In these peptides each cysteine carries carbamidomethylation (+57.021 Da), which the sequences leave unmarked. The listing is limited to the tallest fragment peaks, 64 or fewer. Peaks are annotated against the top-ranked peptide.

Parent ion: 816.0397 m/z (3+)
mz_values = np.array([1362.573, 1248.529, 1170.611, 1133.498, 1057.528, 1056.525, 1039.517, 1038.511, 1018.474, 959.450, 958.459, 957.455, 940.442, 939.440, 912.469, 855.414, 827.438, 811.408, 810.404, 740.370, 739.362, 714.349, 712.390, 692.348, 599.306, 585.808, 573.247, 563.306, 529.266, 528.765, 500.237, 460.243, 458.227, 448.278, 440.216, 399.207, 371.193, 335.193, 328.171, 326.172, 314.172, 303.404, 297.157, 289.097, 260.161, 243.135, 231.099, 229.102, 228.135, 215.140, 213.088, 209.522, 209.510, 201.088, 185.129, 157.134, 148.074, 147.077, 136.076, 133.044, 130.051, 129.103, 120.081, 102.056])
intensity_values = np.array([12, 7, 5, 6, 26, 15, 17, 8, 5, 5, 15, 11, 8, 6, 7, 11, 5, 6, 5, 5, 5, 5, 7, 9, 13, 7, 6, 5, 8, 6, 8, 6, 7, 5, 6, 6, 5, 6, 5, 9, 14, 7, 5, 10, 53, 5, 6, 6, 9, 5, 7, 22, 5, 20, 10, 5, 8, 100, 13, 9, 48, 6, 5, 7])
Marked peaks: E immonium 102.056 | y1-H2O 129.103 | C(cam) immonium 133.044 | Y immonium 136.076 | b3 289.097 | y3 335.193 | y4 448.278 | y5 563.306 | b6 573.247 | y6 692.348 | y7 855.414 | y8 1018.474 | y9 1133.498 | y10 1248.529 | y11 1362.573
Top candidate: GACVNAPMVAINDDYYEDLTSK [fairly confident]
PTMs: only the fixed ones | Theoretical neutral mass: 2445.0828 Da | Mass error: +5.9 ppm | Matched intensity: 16% | Backbone bonds with an ion: 11 of 21

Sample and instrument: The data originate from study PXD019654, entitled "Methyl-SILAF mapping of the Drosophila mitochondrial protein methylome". This sample is of Drosophila melanogaster origin. Enzyme: trypsin. Fragmentation used: HCD.